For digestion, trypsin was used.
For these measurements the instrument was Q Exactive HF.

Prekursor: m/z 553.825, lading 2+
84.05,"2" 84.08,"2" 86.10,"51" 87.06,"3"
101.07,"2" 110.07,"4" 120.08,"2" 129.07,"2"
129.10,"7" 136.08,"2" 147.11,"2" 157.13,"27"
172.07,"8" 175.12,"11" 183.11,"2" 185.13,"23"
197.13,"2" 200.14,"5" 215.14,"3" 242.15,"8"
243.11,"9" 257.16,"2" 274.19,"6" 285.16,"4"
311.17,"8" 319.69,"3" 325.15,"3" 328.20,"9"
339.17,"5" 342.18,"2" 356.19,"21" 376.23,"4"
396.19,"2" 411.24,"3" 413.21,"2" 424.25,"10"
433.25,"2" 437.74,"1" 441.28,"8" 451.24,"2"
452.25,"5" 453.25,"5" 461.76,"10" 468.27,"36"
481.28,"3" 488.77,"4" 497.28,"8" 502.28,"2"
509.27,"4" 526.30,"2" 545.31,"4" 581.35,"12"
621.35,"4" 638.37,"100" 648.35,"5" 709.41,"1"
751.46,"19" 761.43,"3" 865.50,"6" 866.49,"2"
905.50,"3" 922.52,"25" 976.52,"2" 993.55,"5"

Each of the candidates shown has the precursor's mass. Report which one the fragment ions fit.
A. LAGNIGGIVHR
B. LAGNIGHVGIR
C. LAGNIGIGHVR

Candidate C, LAGNIGIGHVR. Matched b and y ion counts: 17 for A, 16 for B and 19 for C.

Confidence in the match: 0.99
Annotated peaks: y1 (175.12), y2 (274.19), y3 (411.24), y4 (468.27), y5 (581.35), y6 (638.37), y6++ (319.69), y7 (751.46), y7++ (376.23), y8 (865.50), y8++ (433.25), y9 (922.52), y9++ (461.76), y10 (993.55), y10++ (497.28), b2 (185.13), b3 (242.15), b4 (356.19), b6 (526.30), y2-NH3 (257.16), y4-NH3 (451.24), y6-NH3 (621.35), y9-NH3 (905.50), y9-NH3++ (453.25), y10-NH3 (976.52), y10-NH3++ (488.77), b4-NH3 (339.17), b5-NH3 (452.25), b6-NH3 (509.27), a2 (157.13), a4 (328.20), prec-NH3++ (545.31), internal AG-CO (101.07), internal AG (129.07), internal GN (172.07), internal AGN (243.11), internal GNI (285.16), internal GNIG (342.18), immonium L/I (86.10), immonium N (87.06), immonium H (110.07)